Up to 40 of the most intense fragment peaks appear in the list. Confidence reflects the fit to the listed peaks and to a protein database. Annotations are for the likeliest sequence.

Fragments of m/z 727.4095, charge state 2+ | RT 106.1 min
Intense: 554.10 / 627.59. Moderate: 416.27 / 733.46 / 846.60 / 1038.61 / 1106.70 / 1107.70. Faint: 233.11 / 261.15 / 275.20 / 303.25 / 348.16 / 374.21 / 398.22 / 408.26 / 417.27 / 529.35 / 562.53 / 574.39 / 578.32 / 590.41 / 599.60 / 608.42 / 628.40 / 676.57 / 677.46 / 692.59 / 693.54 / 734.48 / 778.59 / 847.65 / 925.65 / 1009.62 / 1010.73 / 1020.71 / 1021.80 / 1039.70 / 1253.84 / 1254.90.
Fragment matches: y11^2 627.59 | y10^2 554.10 | y10 1106.70 | y10 isotope 1107.70 | y4 416.27 | y8 846.60 | y7 733.46 | b9 1038.61 | y6 676.57 | b3 348.16 | y5 529.35 | b9 isotope 1039.70 | b5-18 590.41 | y7 isotope 734.48 | y9 1009.62 | y8 isotope 847.65 | b5 608.42 | y11 1253.84 | y9 isotope 1010.73 | a6 693.54 | y6 isotope 677.46 | b9-18 1020.71 | b8 925.65 | b7 778.59 | y4-18 398.22 | y11 isotope 1254.90 | b9-18 isotope 1021.80
Top candidate: SLFPYIGFLPATK (99%)
Mods: none | Molecular formula: C73H108N14O17 | Calculated mass: 1452.8017 Da | Intensity explained: 92% | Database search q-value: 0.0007 | Protein's organism: Mesomycoplasma hyopneumoniae | Precursor neutral mass: 1452.804 Da

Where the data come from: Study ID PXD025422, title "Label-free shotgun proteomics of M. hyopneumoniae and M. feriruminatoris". Organisms in this study: Mesomycoplasma hyopneumoniae 232 and Mycoplasma feriruminatoris. Protease for the digest: trypsin. The measurements used LTQ Orbitrap Velos as the mass spectrometer and CID for fragmentation. MS2 resolution: low (0.5 m/z tolerance).